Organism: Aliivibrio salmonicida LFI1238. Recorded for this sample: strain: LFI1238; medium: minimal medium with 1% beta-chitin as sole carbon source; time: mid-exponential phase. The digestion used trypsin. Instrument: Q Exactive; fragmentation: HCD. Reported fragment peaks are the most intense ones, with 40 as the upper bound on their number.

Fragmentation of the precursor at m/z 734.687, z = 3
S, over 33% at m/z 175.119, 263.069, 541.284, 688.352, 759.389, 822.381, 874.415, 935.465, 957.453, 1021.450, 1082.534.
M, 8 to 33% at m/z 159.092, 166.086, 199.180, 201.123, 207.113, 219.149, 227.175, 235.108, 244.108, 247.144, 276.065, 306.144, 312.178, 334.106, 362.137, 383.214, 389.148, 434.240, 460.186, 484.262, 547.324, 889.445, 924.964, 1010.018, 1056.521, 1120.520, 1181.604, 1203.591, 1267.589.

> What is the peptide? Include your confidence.
KYAALC[Carbamidomethyl]DIFVM[Oxidation]DAFGTAHR - very strong, 99%

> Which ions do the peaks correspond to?
y1	175.119
int YA-28	207.113
int FV-28	219.149
int YA	235.108
int FV	247.144
int M[Oxidation]D	263.069
int C[Carbamidomethyl]D	276.065
int YAA	306.144
y2	312.178
int M[Oxidation]DA	334.106
int VM[Oxidation]D	362.137
y3	383.214
int LC[Carbamidomethyl]D	389.148
b4	434.240
int ALC[Carbamidomethyl]D	460.186
y4	484.262
y5	541.284
b5	547.324
y6	688.352
y7	759.389
b7	822.381
y8	874.415
b8	935.465
y9-64	957.453
y9	1021.450
y10-64	1056.521
b9	1082.534
y10	1120.520
b10	1181.604
y11-64	1203.591
y11	1267.589

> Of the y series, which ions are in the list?
y1, y2, y3, y4, y5, y6, y7, y8, y9, y10 and y11.

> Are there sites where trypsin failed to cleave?
The enzyme failed to cut after K1, giving a count of 1.

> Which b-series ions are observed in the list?
b4, b5, b7, b8, b9 and b10.